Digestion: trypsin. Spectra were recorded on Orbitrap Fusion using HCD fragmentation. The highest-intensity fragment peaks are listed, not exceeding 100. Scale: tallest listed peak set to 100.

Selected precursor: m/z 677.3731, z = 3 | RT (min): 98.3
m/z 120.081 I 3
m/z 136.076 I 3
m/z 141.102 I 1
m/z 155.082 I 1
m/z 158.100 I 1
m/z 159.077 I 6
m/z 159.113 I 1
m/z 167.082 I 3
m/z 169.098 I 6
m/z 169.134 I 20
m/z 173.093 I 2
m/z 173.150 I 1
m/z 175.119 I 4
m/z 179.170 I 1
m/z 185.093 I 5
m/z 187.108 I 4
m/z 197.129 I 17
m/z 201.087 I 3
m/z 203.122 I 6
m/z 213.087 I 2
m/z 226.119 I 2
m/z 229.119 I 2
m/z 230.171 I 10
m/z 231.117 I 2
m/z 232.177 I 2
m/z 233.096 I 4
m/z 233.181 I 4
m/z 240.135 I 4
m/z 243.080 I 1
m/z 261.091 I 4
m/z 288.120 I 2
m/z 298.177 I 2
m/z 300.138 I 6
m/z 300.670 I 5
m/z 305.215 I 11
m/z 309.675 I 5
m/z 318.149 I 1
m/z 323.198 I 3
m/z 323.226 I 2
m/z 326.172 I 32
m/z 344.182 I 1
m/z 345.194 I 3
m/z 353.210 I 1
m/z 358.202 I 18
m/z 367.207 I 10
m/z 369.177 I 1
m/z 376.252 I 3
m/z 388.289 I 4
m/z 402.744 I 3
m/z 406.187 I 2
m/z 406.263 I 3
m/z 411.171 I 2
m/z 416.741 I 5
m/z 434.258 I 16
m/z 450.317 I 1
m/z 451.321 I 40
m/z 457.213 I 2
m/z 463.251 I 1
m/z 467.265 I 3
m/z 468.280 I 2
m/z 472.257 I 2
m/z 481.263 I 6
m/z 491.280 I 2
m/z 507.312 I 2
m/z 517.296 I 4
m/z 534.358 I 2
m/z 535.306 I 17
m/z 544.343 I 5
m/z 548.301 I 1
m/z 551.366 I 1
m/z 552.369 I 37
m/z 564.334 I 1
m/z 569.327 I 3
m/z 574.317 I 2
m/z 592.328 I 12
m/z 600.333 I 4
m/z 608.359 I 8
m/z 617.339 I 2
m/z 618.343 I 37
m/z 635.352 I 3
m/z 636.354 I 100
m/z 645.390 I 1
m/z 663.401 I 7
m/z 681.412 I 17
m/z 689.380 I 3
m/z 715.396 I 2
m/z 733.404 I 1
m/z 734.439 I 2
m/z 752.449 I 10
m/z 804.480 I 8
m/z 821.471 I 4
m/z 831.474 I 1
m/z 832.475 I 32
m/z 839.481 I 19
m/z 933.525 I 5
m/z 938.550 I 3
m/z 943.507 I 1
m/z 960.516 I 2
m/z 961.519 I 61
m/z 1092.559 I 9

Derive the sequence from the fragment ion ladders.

A precursor at m/z 677.3731 with charge 3+ means a neutral mass of 2029.097 Da.

y-ion series, C-terminus onward, starting at 19.018 (water plus a proton):
y1 451.321: +432.303 = K(+304.21)
y2 552.369: +101.048 = T
y3 681.412: +129.043 = E
y4 752.449: +71.037 = A
y5 839.481: +87.032 = S
y6 938.550: +99.069 = V
The gap from the last y ion to the whole peptide (MH+) is 1091.55, which corresponds to an unread stretch

From a start of one proton (1.007), the b ions read from the N-terminal end:
b1 434.258: +433.251 = E with the terminal +304.21
b2 535.306: +101.048 = T
b3 636.354: +101.048 = T
b4 733.404: +97.050 = P
b5 832.475: +99.071 = V
b6 961.519: +129.044 = E
b7 1092.559: +131.040 = M

Record: peptide [+304.2071]-ETTPVEMVSAETK[+304.2071], matched; mass 2029.090 Da, calculated.

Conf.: 99%
Ions assigned: b3 at 636.35; b6 at 961.52; y1 at 451.32; b3-H2O at 618.34; y2 at 552.37; b5 at 832.48; internal PVE at 326.17; internal PV-CO at 169.13; y5 at 839.48; y3 at 681.41; internal PV at 197.13; b2 at 535.31; b1 at 434.26; intact tag at 305.22; y4 at 752.45; b7 at 1092.56; a5 at 804.48; a3 at 608.36; y3-H2O at 663.40; internal MV-CO at 203.12; internal VS-H2O at 169.10; internal SA at 159.08; internal MVS-H2O at 300.14; a6 at 933.53; y5-H2O at 821.47; internal EM at 261.09; internal EM-CO at 233.10; internal VS at 187.11; b2-H2O at 517.30; internal AE at 201.09; a1 at 406.26; y6 at 938.55; y2-H2O at 534.36; internal TPV at 298.18; internal MV at 231.12; internal AE-CO at 173.09; internal SAE at 288.12; internal PVEM at 457.21; b4-H2O at 715.40; a2 at 507.31; internal VE at 229.12; y4-H2O at 734.44; internal VS-CO at 159.11; b4 at 733.40; internal MVS at 318.15; b6-H2O at 943.51; internal EM-H2O at 243.08